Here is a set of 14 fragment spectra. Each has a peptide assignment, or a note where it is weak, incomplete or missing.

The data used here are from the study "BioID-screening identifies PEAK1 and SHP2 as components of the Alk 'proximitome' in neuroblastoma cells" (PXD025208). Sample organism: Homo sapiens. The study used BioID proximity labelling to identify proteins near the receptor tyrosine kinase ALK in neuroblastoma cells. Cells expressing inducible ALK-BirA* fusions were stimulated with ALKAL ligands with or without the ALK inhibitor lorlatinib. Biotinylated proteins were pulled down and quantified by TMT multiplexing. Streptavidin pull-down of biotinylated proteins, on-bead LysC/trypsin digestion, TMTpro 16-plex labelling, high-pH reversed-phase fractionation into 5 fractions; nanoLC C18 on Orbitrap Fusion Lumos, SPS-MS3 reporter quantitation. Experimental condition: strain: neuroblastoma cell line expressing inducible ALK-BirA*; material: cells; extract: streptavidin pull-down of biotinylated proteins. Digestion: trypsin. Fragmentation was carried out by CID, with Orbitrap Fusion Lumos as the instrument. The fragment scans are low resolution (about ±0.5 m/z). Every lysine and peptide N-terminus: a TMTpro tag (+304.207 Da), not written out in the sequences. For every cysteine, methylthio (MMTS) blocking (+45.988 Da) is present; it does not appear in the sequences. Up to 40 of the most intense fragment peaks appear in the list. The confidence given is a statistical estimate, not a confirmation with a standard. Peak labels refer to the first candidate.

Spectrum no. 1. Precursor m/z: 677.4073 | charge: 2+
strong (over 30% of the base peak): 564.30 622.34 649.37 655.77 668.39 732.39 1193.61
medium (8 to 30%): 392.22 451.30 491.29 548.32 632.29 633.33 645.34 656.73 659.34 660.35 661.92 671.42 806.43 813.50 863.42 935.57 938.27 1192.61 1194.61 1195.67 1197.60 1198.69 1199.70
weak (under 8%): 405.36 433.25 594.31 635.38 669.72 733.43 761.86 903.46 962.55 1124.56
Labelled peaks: 451.30 = y1 +K, 548.32 = y2 +P, 645.34 = y3 +P, 863.42 = y5 +SM, 962.55 = y6 +V, 392.22 = b1 +S, 491.29 = b2 +V, 806.43 = b5 +SMP, 903.46 = b6 +P, 433.25 = y1-H2O, 668.39 = precursor-H2O^2+
Suggested sequence: SVSMPPK
How sure: low, 60%
Alternative assignments: SVMSPPK - very low, 5%

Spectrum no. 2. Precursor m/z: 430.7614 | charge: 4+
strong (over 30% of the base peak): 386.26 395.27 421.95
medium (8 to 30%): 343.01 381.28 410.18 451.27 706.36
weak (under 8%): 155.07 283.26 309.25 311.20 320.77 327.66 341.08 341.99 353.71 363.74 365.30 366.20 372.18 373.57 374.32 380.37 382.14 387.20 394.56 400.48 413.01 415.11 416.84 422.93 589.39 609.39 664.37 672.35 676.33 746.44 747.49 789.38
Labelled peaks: -
Suggested sequence: no reliable match

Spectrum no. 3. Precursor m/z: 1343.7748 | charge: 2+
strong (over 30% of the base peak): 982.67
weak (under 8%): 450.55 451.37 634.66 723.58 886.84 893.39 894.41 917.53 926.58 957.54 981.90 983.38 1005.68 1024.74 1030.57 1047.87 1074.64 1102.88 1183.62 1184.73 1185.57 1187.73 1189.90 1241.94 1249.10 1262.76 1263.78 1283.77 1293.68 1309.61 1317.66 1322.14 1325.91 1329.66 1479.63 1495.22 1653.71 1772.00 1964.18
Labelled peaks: -
Suggested sequence: no reliable match

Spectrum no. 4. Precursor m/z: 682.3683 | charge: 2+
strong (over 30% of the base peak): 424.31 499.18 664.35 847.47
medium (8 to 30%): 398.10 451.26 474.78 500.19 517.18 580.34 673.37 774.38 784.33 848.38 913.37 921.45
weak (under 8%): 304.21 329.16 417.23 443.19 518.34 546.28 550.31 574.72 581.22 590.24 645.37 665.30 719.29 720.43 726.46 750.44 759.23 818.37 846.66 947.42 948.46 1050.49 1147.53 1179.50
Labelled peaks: -
Suggested sequence: not identified

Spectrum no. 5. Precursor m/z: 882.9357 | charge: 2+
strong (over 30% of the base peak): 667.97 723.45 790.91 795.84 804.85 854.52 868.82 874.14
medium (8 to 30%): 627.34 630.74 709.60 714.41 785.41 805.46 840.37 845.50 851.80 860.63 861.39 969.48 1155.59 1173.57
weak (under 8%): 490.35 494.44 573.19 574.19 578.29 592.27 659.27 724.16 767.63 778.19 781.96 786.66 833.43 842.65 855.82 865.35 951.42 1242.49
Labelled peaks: -
Suggested sequence: unknown

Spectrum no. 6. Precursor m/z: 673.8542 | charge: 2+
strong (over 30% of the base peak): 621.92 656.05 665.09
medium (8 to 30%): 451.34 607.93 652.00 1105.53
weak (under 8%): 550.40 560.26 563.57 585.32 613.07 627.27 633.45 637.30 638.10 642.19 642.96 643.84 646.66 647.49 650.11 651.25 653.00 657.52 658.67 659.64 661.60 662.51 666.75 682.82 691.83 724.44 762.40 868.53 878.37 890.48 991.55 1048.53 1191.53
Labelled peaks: -
Suggested sequence: no confident match

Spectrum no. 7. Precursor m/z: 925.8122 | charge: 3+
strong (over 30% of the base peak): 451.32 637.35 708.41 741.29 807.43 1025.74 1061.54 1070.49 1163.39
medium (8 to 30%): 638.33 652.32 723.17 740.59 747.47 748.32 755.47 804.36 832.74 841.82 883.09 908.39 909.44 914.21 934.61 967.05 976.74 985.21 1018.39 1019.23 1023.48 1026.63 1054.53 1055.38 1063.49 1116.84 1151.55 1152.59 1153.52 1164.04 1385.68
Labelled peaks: -
Suggested sequence: not identified

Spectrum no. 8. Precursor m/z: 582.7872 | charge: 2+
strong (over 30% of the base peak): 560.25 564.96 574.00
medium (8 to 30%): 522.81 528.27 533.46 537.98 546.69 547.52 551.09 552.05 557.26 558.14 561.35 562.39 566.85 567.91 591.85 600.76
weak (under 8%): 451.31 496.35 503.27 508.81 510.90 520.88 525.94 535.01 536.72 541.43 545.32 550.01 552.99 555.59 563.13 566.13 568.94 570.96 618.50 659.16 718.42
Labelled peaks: -
Suggested sequence: not identified

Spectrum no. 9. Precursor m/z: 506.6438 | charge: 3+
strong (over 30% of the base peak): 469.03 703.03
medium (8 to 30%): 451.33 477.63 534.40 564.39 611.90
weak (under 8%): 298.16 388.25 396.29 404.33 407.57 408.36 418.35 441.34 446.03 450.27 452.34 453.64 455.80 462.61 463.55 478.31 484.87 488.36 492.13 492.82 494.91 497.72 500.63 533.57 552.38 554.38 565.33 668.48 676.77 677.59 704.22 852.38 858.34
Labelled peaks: 451.33 = y1 +K, 564.39 = y2 +L, 396.29 = b5^2+, 477.63 = b6^2+ +Y, 534.40 = b7^2+ +L, 469.03 = b6-H2O^2+, 452.34 = y1 13C, 565.33 = y2 13C
Suggested sequence: SALQSYLK
How sure: low, 60%

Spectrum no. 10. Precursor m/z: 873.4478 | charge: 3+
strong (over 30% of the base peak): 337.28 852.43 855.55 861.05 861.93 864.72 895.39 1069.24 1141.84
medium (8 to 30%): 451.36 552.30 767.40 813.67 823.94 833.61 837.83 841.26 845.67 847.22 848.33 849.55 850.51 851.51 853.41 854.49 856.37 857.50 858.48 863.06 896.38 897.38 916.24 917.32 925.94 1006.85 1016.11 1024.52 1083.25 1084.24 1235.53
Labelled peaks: -
Suggested sequence: none found

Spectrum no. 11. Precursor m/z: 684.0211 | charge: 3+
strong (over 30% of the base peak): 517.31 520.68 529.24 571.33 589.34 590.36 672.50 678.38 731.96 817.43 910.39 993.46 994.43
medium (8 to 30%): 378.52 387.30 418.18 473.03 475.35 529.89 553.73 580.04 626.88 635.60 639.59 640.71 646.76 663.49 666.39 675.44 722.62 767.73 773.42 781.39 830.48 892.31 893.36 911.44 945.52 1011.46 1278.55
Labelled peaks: -
Suggested sequence: unassigned

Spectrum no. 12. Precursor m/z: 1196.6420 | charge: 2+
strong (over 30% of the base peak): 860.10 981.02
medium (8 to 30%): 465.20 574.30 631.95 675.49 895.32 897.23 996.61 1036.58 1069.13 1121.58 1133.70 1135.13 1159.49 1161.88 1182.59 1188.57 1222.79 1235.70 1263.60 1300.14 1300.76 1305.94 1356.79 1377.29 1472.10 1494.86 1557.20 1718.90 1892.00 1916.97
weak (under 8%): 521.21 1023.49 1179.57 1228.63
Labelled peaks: -
Suggested sequence: unassigned

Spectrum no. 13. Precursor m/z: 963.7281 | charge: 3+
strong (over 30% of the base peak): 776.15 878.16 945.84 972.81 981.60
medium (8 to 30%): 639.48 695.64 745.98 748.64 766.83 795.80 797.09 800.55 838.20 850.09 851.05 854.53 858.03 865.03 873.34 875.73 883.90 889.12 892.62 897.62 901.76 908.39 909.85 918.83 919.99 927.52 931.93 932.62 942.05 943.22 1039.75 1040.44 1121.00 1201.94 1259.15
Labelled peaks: -
Suggested sequence: unknown

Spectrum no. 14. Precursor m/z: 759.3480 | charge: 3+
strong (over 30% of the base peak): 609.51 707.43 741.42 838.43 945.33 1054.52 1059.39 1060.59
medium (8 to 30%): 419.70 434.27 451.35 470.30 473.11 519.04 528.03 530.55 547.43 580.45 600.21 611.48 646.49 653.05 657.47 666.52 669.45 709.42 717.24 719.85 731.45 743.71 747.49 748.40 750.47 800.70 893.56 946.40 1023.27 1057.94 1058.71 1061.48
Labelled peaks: -
Suggested sequence: no peptide assigned